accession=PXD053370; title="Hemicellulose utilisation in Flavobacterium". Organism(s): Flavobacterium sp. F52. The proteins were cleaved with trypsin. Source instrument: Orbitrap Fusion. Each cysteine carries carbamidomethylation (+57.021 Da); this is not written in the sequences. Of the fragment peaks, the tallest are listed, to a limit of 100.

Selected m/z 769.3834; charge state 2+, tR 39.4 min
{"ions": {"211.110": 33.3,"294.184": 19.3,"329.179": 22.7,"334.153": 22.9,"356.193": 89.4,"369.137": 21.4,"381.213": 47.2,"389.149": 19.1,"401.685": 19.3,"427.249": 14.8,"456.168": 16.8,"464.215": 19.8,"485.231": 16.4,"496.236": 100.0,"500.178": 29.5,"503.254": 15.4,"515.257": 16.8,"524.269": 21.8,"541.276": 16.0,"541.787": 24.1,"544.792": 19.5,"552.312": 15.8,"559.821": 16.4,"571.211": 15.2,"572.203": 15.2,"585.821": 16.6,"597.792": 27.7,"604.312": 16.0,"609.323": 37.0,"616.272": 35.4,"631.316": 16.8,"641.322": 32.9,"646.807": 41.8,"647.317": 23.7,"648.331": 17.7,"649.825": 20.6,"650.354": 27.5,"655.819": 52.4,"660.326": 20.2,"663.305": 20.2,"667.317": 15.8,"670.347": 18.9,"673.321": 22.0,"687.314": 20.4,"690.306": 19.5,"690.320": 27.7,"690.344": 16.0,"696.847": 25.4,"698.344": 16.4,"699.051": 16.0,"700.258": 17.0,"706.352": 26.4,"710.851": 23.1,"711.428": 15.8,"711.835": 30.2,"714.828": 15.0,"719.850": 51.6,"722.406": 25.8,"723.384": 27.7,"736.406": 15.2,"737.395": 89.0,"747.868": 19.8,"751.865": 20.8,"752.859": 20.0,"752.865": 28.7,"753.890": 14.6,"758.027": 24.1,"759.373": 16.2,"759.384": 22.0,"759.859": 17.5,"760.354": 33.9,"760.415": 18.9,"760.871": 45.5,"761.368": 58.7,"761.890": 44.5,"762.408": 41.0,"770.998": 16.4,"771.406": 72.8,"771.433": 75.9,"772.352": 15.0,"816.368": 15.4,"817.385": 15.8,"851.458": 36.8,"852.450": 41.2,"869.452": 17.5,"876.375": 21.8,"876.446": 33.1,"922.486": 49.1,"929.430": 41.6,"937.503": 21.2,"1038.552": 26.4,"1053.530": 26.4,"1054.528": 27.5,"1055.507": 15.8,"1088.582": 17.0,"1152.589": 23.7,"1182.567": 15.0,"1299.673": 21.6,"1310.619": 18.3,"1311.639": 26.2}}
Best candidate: VQQEMAEIIDSKF
Posterior probability: 99%
Alternatives: none in contention
Modifications: none
Elemental formula: C67H108N16O23S
Explained intensity: 36%
Bonds covered: 11 of 12
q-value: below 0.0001
Neutral mass: 1536.752 Da
Residues whose order the peaks leave open: K12-F13
Ion assignments: b2-NH3 (211.11), y2 (294.18), b3 (356.19), y3 (381.21), int(QEM) (389.15), b4 (485.23), y4 (496.24), y5 (609.32), b5 (616.27), y11-H2O++ (646.81), y11-NH3++ (647.32), y11++ (655.82), b6 (687.31), y12-H2O++ (710.85), y12++ (719.85), y6 (722.41), precursor-NH3++ (760.87), precursor-NH3++ 13C (761.37), b7 (816.37), y7 (851.46), y8 (922.49), b8 (929.43), y9 (1053.53), y9 13C (1054.53), y10 (1182.57), y11 (1310.62)